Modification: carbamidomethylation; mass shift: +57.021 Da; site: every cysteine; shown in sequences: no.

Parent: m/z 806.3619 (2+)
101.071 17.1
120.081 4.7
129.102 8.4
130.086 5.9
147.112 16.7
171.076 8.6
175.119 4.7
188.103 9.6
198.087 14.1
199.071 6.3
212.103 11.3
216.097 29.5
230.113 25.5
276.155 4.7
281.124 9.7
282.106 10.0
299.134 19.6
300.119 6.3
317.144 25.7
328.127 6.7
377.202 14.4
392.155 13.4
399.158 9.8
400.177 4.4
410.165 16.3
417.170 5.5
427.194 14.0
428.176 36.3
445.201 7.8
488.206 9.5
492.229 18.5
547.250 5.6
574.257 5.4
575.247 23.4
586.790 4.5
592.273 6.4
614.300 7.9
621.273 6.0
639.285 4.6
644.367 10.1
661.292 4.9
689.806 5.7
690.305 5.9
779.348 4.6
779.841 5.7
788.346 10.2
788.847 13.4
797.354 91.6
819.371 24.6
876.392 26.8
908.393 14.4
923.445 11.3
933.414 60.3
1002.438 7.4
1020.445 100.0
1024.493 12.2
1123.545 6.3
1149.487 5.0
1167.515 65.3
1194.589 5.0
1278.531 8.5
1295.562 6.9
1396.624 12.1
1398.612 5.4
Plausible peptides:
#1 QSTQFSGGPTEDTEK	firm
Calculated monoisotopic mass: 1610.7060 Da
Precursor error: +2.0 ppm
Matched intensity: 77%
Protein's organism: Homo sapiens
Measured neutral mass: 1610.709 Da
Residues whose order the peaks leave open: Q1-S2, P9-T10
Fragment matches:
101.071 17.1 <a1>
120.081 4.7 <immonium F>
129.102 8.4 <y1-H2O>
130.086 5.9 <y1-NH3>
147.112 16.7 <y1>
171.076 8.6 <n/a>
175.119 4.7 <n/a>
188.103 9.6 <a2>
198.087 14.1 <b2-H2O>
199.071 6.3 <b2-NH3>
212.103 11.3 <internal GGP>
216.097 29.5 <b2>
230.113 25.5 <internal TQ>
276.155 4.7 <y2>
281.124 9.7 <n/a>
282.106 10.0 <n/a>
299.134 19.6 <b3-H2O>
300.119 6.3 <b3-NH3>
317.144 25.7 <b3>
328.127 6.7 <n/a>
377.202 14.4 <y3>
392.155 13.4 <n/a>
399.158 9.8 <n/a>
400.177 4.4 <n/a>
410.165 16.3 <n/a>
417.170 5.5 <n/a>
427.194 14.0 <b4-H2O>
428.176 36.3 <b4-NH3>
445.201 7.8 <b4>
488.206 9.5 <n/a>
492.229 18.5 <y4>
547.250 5.6 <n/a>
574.257 5.4 <b5-H2O>
575.247 23.4 <b5-NH3>
586.790 4.5 <n/a>
592.273 6.4 <b5>
614.300 7.9 <n/a>
621.273 6.0 <y5>
639.285 4.6 <y12-H2O(2+)>
644.367 10.1 <n/a>
661.292 4.9 <b6-H2O>
689.806 5.7 <y13-H2O(2+)>
690.305 5.9 <y13-NH3(2+)>
779.348 4.6 <n/a>
779.841 5.7 <n/a>
788.346 10.2 <n/a>
788.847 13.4 <n/a>
797.354 91.6 <parent-H2O(2+)>
819.371 24.6 <y7>
876.392 26.8 <y8>
908.393 14.4 <n/a>
923.445 11.3 <n/a>
933.414 60.3 <y9>
1002.438 7.4 <y10-H2O>
1020.445 100.0 <y10>
1024.493 12.2 <n/a>
1123.545 6.3 <n/a>
1149.487 5.0 <n/a>
1167.515 65.3 <y11>
1194.589 5.0 <n/a>
1278.531 8.5 <n/a>
1295.562 6.9 <y12>
1396.624 12.1 <y13>
1398.612 5.4 <n/a>

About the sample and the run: Derived from Homo sapiens. Sample details: material: primary fallopian tube epithelial cells. Digestion enzyme: trypsin. Peptides were fragmented with HCD.